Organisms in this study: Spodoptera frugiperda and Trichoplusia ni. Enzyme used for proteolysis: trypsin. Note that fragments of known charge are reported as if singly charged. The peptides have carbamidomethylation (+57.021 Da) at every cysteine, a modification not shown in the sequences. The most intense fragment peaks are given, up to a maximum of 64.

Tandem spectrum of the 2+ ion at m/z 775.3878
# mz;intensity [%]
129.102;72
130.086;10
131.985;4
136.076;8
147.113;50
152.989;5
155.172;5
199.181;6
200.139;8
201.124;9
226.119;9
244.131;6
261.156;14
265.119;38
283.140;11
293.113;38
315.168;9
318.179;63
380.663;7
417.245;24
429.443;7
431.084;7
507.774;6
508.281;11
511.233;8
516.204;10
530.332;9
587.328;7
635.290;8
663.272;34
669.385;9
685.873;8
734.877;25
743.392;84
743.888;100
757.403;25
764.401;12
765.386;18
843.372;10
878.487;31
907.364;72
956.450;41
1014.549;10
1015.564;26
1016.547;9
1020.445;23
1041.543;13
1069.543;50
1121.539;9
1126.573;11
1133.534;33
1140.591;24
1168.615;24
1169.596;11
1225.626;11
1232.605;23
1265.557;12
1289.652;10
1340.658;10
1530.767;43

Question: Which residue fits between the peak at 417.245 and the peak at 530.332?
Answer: The residue mass of leucine or isoleucine (L/I) is 113.084, which matches the gap of 113.087.

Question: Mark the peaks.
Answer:
mz,ion
147.11,y1 +K
261.16,y2 +N
318.18,y3 +G
417.25,y4 +V
530.33,y5 +L
516.20,b4
663.27,b5 +F
380.66,b6(2+) +P
907.36,b7 +M[+15.9949]
1020.45,b8 +L
1133.53,b9 +L
1232.61,b10 +V
129.10,y1-18
130.09,y1-17
244.13,y2-17
956.45,b8-64
1225.63,b11-64
743.39,prec-64(2+)
743.89,prec-64(2+) isotope

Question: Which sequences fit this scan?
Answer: DRDEFPM[+15.9949]LLVGNK - firm

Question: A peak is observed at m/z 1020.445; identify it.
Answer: m/z 1020.445 is b8: the first 8 residues (DRDEFPML), charge 1+.